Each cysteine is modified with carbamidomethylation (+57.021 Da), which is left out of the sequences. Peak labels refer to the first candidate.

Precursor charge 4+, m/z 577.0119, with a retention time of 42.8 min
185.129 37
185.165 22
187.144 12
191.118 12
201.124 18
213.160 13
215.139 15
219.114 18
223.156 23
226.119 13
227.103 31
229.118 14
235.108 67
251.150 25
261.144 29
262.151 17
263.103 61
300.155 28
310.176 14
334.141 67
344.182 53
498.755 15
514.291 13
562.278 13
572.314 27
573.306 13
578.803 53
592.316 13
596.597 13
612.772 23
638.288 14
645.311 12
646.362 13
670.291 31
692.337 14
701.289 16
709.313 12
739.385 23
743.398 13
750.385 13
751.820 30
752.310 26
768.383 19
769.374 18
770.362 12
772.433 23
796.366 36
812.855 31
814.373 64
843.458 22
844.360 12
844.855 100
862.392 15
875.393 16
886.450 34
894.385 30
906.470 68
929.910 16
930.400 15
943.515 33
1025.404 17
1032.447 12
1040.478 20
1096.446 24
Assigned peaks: 185.129: b2; 262.151: y2; 300.155: b3; 334.141: internal-DFA; 562.278: y4; 596.597: y15+++; 612.772: y10++; 638.288: y11-CH4SO++; 645.311: y5-CH4SO; 670.291: y11++; 709.313: y5; 751.820: y12++; 812.855: y14-CH4SO++; 844.855: y14++; 862.392: y15-CH4SO++; 894.385: y15++; 929.910: y16++; 1025.404: y8; 1032.447: y9-CH4SO; 1096.446: y9
Candidate sequences:
- ALDFAVGEYN(deam)KASNDM(ox)YHSR	98%
Molecular formula: C99H145N27O35S | Theoretical neutral mass: 2304.0117 Da | Intensity explained: 33% | Bond coverage: 13 of 19 | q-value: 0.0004 | Protein match: Cystatin-C (CST3, P01034) | Protein's organism: Homo sapiens | Observed mass: 2304.018 Da

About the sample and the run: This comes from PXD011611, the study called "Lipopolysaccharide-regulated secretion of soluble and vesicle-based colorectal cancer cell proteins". Sample from Homo sapiens. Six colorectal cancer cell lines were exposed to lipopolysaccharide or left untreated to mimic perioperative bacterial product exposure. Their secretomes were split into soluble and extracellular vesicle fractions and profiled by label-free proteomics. Experimental condition: health: colorectal cancer. Proteolytic enzyme: trypsin. Precursors were fragmented using HCD; instrument: Q Exactive.